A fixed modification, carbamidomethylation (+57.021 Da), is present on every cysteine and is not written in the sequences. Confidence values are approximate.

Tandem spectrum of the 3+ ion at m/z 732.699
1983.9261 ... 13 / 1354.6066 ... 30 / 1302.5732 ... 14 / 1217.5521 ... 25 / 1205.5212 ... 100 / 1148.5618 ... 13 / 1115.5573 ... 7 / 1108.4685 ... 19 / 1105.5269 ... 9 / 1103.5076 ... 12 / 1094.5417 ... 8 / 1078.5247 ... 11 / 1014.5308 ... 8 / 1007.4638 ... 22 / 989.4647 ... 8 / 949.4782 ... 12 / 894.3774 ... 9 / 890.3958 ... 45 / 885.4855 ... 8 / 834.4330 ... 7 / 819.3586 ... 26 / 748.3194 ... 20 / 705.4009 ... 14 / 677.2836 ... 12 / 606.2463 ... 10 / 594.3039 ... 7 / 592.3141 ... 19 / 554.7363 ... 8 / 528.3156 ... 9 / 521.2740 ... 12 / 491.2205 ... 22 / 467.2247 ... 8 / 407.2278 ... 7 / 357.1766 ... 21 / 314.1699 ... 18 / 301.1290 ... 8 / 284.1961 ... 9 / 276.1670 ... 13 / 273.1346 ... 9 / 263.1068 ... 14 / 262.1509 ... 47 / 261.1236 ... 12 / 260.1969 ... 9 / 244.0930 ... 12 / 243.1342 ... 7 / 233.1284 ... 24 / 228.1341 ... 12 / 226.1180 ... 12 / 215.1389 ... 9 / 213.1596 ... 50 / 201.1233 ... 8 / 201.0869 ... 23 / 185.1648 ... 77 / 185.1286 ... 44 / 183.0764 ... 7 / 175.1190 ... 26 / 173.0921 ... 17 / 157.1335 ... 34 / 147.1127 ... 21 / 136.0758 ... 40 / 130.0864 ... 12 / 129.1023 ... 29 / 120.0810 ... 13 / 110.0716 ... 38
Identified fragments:
175.1190: y1 +R
262.1509: y2 +S
491.2205: y4 +ND
606.2463: y5 +D
677.2836: y6 +A
748.3194: y7 +A
819.3586: y8 +A
890.3958: y9 +A
989.4647: y10 +V
1103.5076: y11 +N
1217.5521: y12 +N
1354.6066: y13 +H
1983.9261: y19
213.1596: b2 +VL
284.1961: b3 +A
185.1648: a2
110.0716: Imm-H
Interpretation: VLATALCLHNNVAAAADNDSR
Conf.: 0.99
Lower-ranked matches: none
PTMs: only the fixed ones
Share of listed intensity explained: 38%
Bond coverage: 14 of 20
Protein match: Telomerase-binding protein EST1A isoform X1 (LOC118266736, A0A9R0D0I1)
Taxon: Spodoptera frugiperda
Neutral mass: 2195.075 Da
Order not fixed by the main ion series: V1-L2, T4-L8, N18-D19

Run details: Species in the dataset: Spodoptera frugiperda and Trichoplusia ni. Sample conditions: strain: Sf21; material: cells; extract: tryptic peptides, high pH reversed-phase prefractionated; method: MaxQuant Andromeda peak list, HCD FTMS. Proteins were digested with trypsin. Fragment m/z values are singly charged equivalents where a charge could be assigned, and as recorded otherwise.